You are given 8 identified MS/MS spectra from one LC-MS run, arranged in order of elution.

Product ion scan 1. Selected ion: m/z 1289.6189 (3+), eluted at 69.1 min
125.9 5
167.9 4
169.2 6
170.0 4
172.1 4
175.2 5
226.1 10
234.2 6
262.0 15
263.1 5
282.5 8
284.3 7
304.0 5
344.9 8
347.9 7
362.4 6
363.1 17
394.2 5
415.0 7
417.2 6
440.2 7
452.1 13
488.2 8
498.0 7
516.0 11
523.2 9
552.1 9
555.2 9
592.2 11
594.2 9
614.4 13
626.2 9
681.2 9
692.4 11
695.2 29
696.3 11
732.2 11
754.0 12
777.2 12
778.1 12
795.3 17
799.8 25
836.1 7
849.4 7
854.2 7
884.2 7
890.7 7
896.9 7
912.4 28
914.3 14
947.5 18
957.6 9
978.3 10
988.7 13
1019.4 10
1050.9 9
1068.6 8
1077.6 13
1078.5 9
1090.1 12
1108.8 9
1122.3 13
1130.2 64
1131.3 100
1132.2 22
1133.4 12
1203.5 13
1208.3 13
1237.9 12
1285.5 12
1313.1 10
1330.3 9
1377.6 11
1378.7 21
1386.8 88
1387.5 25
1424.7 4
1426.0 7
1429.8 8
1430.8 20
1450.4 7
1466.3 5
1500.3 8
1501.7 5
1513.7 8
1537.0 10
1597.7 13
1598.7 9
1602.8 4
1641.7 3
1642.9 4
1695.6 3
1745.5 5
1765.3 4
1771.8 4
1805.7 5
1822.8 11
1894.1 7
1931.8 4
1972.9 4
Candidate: NFTMDSVAAASPPSVAAATPSAPQPAVQAPGSTYPNHMK
Confidence: 90%
Mods: none
Calculated monoisotopic mass: 3865.8404 Da
Intensity explained: 34%
Matched peaks: 262.0 -> b2, 363.1 -> b3, 415.0 -> y3, 592.2 -> b5-NH3, 626.2 -> y5, 777.2 -> b7-H2O, 795.3 -> b7, 947.5 -> y18²⁺, 978.3 -> b21-H2O²⁺, 1090.1 -> y21²⁺, 1131.3 -> y10, 1132.2 -> y10 M+1, 1377.6 -> y28-H2O²⁺, 1386.8 -> y28²⁺, 1501.7 -> y31²⁺, 1537.0 -> y32²⁺, 1597.7 -> y15, 1598.7 -> y15 M+1, 1771.8 -> b19-H2O, 1805.7 -> y17-NH3, 1822.8 -> y17

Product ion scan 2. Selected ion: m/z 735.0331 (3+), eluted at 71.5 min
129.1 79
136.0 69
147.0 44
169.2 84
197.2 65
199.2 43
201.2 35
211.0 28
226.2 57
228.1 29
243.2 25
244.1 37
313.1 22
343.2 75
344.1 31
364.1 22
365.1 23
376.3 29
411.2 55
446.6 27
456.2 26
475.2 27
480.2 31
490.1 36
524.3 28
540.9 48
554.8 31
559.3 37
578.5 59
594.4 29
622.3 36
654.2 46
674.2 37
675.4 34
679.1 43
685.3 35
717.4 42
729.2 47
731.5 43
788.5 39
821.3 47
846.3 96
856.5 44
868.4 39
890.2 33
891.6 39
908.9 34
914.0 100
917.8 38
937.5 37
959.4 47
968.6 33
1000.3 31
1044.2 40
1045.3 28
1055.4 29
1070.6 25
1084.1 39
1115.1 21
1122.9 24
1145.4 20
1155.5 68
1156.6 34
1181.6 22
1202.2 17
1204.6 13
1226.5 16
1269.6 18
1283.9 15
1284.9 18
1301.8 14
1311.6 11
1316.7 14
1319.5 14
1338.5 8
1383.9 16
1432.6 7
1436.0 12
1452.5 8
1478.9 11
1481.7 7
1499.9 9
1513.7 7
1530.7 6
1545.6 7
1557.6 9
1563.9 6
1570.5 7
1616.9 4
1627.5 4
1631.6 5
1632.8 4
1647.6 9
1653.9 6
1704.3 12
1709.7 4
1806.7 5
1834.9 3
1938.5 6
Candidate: IM(+15.99)DQAVM(+15.99)VGAPVIGLNDSGGAR
Confidence: 90%
Mods: oxidation on M2 and oxidation on M7
Calculated monoisotopic mass: 2202.0773 Da
Intensity explained: 19%
Matched peaks: 228.1 -> y2-H2O, 376.3 -> b3, 578.5 -> y12²⁺, 674.2 -> b6, 679.1 -> b13²⁺, 729.2 -> p-H2O³⁺, 821.3 -> b7 or b16²⁺, 846.3 -> y9, 959.4 -> y10, 1145.4 -> b11, 1155.5 -> y12, 1156.6 -> y12 M+1, 1226.5 -> y13

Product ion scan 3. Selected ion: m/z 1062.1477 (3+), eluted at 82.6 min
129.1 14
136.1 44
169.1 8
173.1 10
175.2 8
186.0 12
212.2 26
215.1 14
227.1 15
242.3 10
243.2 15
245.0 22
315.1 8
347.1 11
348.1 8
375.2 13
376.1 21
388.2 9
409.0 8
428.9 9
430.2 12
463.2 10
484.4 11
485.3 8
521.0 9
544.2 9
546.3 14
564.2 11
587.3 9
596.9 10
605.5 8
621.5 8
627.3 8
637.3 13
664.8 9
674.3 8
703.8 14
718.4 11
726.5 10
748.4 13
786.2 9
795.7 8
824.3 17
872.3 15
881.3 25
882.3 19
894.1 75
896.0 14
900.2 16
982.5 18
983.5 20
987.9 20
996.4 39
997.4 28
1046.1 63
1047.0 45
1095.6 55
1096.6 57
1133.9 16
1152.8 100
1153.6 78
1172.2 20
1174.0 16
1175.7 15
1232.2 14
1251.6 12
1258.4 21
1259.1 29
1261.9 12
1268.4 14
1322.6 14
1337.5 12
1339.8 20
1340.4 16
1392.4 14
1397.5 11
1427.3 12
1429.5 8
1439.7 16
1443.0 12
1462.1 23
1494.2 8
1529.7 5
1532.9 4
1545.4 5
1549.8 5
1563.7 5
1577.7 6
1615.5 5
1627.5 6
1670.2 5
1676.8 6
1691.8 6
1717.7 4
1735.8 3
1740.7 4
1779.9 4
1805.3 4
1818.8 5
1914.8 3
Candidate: TMDDTKETGEDAAEDRILVVNPNYMLED
Confidence: 90%
Mods: none
Calculated monoisotopic mass: 3183.4224 Da
Intensity explained: 32%
Matched peaks: 136.1 -> imm. Y, 215.1 -> b2-H2O, 245.0 -> y2-H2O, 376.1 -> y3, 463.2 -> b4, 546.3 -> b5-H2O, 564.2 -> b5, 627.3 -> b17³⁺, 664.8 -> b18³⁺, 674.3 -> b6-H2O, 881.3 -> y7, 996.4 -> b18²⁺, 1046.1 -> b19²⁺, 1095.6 -> b20²⁺, 1152.8 -> b21²⁺, 1258.4 -> b23²⁺, 1337.5 -> a13, 1339.8 -> b24²⁺, 1462.1 -> b26²⁺

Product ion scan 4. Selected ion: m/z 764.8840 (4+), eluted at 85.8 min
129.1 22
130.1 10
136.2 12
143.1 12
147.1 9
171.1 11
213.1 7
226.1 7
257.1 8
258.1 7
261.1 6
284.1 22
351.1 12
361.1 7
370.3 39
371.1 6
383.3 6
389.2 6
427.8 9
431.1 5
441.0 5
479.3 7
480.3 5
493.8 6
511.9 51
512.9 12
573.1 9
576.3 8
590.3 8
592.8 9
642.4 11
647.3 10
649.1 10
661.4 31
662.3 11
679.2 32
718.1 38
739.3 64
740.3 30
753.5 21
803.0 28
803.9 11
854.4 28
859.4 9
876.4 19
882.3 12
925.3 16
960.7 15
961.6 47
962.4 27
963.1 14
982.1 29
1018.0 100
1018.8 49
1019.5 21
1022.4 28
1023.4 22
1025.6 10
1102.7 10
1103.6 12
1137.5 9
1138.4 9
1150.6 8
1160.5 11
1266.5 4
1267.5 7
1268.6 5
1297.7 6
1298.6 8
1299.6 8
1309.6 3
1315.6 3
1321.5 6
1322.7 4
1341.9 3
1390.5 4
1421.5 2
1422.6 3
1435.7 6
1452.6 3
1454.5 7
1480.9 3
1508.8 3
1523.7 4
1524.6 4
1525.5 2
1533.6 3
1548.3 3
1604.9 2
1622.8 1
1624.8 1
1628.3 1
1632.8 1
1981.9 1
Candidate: IGLAEEIRHMFHVAWEDPADPYKGFK
Confidence: 99%
Mods: none
Calculated monoisotopic mass: 3055.5014 Da
Intensity explained: 60%
Source protein: acetyl-CoA carboxylase (acaca.S, A0A1L8H7I7)
Protein's organism: Xenopus laevis
Matched peaks: 129.1 -> y1-H2O, 136.2 -> imm. Y, 147.1 -> y1, 171.1 -> b2, 284.1 -> b3, 351.1 -> y3, 370.3 -> y6²⁺, 427.8 -> y7²⁺, 479.3 -> y4, 511.9 -> b13³⁺ or y9²⁺, 642.4 -> y5, 649.1 -> b11²⁺, 679.2 -> b17³⁺, 718.1 -> b12²⁺, 739.3 -> y6, 740.3 -> y6 M+1, 753.5 -> y13-H2O²⁺, 803.0 -> b14²⁺ or y14-H2O²⁺, 854.4 -> y7, 882.3 -> b8, 925.3 -> y8, 960.7 -> b16²⁺, 963.1 -> y24³⁺, 982.1 -> y25³⁺, 1018.0 -> b17²⁺, 1019.5 -> b9 or y17²⁺, 1022.4 -> y9, 1023.4 -> y9 M+1, 1137.5 -> y10, 1150.6 -> b10 or b20-H2O²⁺, 1266.5 -> y11, 1297.7 -> b11, 1452.6 -> y12, 1523.7 -> y13, 1524.6 -> y13 M+1, 1533.6 -> b13, 1604.9 -> b14, 1622.8 -> y14

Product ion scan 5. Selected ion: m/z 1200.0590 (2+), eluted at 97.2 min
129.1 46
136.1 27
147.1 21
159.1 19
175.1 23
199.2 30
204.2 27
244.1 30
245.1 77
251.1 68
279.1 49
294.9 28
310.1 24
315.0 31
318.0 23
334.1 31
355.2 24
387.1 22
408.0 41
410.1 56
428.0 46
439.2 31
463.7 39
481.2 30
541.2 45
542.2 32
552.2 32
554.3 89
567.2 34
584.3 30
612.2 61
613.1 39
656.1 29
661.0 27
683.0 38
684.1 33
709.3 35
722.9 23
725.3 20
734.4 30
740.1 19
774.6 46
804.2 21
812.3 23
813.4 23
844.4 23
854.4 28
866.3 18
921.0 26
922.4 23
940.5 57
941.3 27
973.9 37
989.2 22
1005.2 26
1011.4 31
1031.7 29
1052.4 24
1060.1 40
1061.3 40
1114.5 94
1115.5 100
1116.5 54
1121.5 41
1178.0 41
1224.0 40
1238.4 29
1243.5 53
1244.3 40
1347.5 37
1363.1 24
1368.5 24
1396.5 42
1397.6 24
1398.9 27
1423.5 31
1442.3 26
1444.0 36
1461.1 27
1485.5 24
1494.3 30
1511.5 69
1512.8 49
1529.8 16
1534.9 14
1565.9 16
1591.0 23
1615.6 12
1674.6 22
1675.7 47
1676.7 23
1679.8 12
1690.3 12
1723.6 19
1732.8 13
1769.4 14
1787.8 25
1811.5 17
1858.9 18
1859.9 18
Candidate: MFFDALYDEDVIKEEPFYK
Confidence: 99%
Mods: none
Calculated monoisotopic mass: 2398.1079 Da
Intensity explained: 28%
Matched peaks: 129.1 -> y1-H2O, 136.1 -> imm. Y, 147.1 -> y1, 251.1 -> a2, 279.1 -> b2, 310.1 -> y2, 439.2 -> y3-H2O, 541.2 -> b4, 554.3 -> y4, 584.3 -> a5, 612.2 -> b5, 725.3 -> b6, 812.3 -> y6, 921.0 -> y15-H2O²⁺, 922.4 -> y7-H2O, 940.5 -> y7, 941.3 -> y7 M+1, 1061.3 -> y17²⁺, 1114.5 -> b9-H2O, 1511.5 -> y12, 1787.8 -> y14, 1858.9 -> y15, 1859.9 -> y15 M+1

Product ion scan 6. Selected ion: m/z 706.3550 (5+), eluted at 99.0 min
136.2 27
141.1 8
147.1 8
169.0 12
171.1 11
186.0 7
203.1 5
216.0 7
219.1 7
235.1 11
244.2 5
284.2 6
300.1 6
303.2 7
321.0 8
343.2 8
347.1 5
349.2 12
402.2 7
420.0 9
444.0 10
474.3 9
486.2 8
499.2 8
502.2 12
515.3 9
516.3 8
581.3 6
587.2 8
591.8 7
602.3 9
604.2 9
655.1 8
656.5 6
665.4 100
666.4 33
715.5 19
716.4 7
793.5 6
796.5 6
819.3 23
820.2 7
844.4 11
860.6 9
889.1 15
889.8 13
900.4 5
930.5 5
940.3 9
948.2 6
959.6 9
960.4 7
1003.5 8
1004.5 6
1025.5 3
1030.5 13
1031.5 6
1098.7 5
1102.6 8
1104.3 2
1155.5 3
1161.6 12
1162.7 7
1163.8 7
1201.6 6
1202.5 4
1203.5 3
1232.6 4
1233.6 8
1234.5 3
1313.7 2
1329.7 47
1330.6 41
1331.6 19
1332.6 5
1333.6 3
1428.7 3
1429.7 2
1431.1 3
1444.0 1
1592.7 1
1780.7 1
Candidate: MSSQGISQIAVVMGSCTAGGAYVPAMADESIIVRK
Confidence: 99%
Mods: none
Calculated monoisotopic mass: 3526.7292 Da
Intensity explained: 58%
Matched peaks: 136.2 -> imm. Y, 147.1 -> y1, 219.1 -> b2, 303.2 -> y2, 402.2 -> y3, 502.2 -> b10²⁺, 515.3 -> y4, 581.3 -> y10²⁺, 587.2 -> b6-NH3 or y17-H2O³⁺, 604.2 -> b6, 665.4 -> y12²⁺, 715.5 -> y6, 716.4 -> y6 M+1, 796.5 -> y14²⁺, 819.3 -> b8, 820.2 -> b8 M+1, 844.4 -> y7, 860.6 -> y16²⁺, 889.1 -> y17²⁺, 959.6 -> y8, 960.4 -> y8 M+1, 1003.5 -> b10, 1030.5 -> y9, 1031.5 -> y9 M+1, 1098.7 -> y22²⁺, 1102.6 -> b11, 1161.6 -> y10, 1162.7 -> y10 M+1, 1201.6 -> b12, 1202.5 -> b12 M+1, 1232.6 -> y11, 1329.7 -> y12, 1330.6 -> y12 M+1, 1428.7 -> y13, 1429.7 -> y13 M+1

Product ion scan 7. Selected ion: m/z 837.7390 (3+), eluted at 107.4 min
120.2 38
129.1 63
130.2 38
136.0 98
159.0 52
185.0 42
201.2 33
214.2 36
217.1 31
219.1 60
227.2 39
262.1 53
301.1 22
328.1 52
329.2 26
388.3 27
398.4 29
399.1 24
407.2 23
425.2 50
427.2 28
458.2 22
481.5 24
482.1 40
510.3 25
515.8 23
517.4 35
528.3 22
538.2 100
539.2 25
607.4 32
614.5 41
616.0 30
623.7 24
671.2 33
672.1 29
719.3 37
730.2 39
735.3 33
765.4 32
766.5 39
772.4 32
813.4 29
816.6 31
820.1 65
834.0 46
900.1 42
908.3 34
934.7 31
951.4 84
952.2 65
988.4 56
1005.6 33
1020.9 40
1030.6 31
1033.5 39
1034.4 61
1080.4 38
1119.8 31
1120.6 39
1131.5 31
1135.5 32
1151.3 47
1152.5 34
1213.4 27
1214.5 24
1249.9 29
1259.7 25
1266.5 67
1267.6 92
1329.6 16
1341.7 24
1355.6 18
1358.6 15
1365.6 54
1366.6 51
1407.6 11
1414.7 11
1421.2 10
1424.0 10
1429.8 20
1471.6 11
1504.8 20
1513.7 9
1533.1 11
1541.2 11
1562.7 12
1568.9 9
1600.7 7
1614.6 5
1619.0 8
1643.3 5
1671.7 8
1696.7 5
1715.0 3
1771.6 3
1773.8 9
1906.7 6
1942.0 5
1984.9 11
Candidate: VNNVEDYQAIVDAEWNILYDK
Confidence: 99%
Mods: none
Calculated monoisotopic mass: 2510.1965 Da
Intensity explained: 34%
Matched peaks: 136.0 -> imm. Y, 159.0 -> imm. W, 214.2 -> b2, 262.1 -> y2, 328.1 -> b3, 399.1 -> a4, 407.2 -> y3-H2O, 425.2 -> y3, 427.2 -> b4, 538.2 -> y4, 623.7 -> b11²⁺, 671.2 -> b6, 765.4 -> y6, 951.4 -> y7, 952.2 -> y7 M+1, 1033.5 -> b9, 1080.4 -> y8, 1151.3 -> y9, 1152.5 -> y9 M+1, 1266.5 -> y10, 1365.6 -> y11, 1366.6 -> y11 M+1

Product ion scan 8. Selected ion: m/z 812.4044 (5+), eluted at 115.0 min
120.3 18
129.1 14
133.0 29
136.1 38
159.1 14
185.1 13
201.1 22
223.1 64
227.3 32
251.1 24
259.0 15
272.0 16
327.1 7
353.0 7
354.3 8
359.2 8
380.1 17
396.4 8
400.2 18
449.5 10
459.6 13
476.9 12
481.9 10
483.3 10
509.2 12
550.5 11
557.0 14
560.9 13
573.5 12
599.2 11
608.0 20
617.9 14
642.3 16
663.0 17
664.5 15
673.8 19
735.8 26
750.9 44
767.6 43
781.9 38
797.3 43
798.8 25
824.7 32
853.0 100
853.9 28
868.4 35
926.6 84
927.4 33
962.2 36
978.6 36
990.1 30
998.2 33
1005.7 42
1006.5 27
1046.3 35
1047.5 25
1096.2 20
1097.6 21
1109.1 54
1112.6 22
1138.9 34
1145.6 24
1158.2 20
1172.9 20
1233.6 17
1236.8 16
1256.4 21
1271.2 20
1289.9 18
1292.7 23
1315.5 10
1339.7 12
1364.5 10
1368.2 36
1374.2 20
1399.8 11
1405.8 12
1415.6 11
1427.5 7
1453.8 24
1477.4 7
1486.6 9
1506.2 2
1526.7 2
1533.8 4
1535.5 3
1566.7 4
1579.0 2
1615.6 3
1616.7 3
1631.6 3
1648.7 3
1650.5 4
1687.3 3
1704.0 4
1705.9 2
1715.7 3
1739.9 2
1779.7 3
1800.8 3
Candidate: SYEELEENYTRAYSEALSAFGNGALFVEKFIEKPR
Confidence: 99%
Mods: none
Calculated monoisotopic mass: 4056.9745 Da
Intensity explained: 38%
Matched peaks: 120.3 -> imm. F, 136.1 -> imm. Y, 223.1 -> a2, 251.1 -> b2, 272.0 -> y2, 380.1 -> b3, 400.2 -> y3, 459.6 -> y7²⁺, 509.2 -> b4, 573.5 -> y9²⁺, 642.3 -> y5, 767.6 -> y13²⁺, 824.7 -> y14²⁺ or b13²⁺, 853.0 -> y15²⁺, 868.4 -> b14²⁺, 926.6 -> y16²⁺, 962.2 -> y17²⁺, 1005.7 -> y18²⁺, 1046.3 -> y8, 1097.6 -> y20²⁺, 1145.6 -> y9, 1292.7 -> y10, 1405.8 -> y11, 1533.8 -> y13, 1631.6 -> b13-NH3, 1648.7 -> b13

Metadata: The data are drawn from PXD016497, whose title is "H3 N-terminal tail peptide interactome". The sample analysed here came from Xenopus laevis. The sample: material: egg extract; extract: biotinylated H3.3 N-terminal tail peptide pull-down, streptavidin beads. Digestion of the proteins employed trypsin. Acquisition: HCD on Orbitrap Fusion. Fragments were measured at unit resolution, so match them within 0.5 m/z.